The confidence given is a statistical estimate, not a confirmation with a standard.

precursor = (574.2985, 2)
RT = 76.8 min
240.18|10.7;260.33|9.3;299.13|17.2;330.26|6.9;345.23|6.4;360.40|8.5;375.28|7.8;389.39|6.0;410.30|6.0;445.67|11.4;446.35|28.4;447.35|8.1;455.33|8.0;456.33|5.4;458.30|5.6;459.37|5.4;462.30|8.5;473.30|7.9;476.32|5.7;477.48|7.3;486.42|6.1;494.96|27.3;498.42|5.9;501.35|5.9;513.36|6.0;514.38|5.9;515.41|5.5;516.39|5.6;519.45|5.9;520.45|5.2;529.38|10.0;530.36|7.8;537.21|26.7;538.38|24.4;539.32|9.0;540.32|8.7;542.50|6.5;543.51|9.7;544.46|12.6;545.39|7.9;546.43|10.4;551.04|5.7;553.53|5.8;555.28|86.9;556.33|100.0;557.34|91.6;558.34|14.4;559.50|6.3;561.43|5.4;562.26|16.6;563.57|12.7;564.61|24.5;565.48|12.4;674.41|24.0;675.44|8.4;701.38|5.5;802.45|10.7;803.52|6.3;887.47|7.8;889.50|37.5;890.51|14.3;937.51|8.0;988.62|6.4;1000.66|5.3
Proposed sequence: ASVSQVEADLK picked at isotope +1 (fairly confident, 90%)
Chemical formula: C48H83N13O19 | Theoretical neutral mass: 1145.5928 Da | Matched intensity: 36% | Bonds covered: 8 of 10 | From protein: Cytoskeleton-associated protein 4 (CKAP4, Q07065) | Residues: 541-551 | Taxon: Homo sapiens | Stretches of unproven order: A1-S2, V6-E7
Fragment matches:
y(2): 260.33
y(3): 375.28
y(4): 446.35
y(6): 674.41
y(7): 802.45
y(8): 889.50
y(9): 988.62
y(9) 2+: 494.96
b(4): 345.23
b(5): 473.30
b(7): 701.38
b(9): 887.47
b(10): 1000.66
b(3)-H2O: 240.18
b(5)-H2O: 455.33
b(6)-NH3: 555.28
y(4) isotope: 447.35
y(6) isotope: 675.44
y(7) isotope: 803.52
y(8) isotope: 890.51

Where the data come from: Source species: Homo sapiens. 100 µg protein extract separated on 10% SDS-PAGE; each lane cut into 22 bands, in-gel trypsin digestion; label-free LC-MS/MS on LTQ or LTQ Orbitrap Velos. Sample conditions: material: carotid atherosclerotic plaque tissue; clinical group: carotid atherosclerosis; method: SDS-PAGE in-gel tryptic digest, label-free LC-MS/MS; fraction: gel band 8. Proteolysis was carried out with trypsin. Fragment ions were generated by CID. Fragment masses are of low resolution, good to about 0.5 m/z.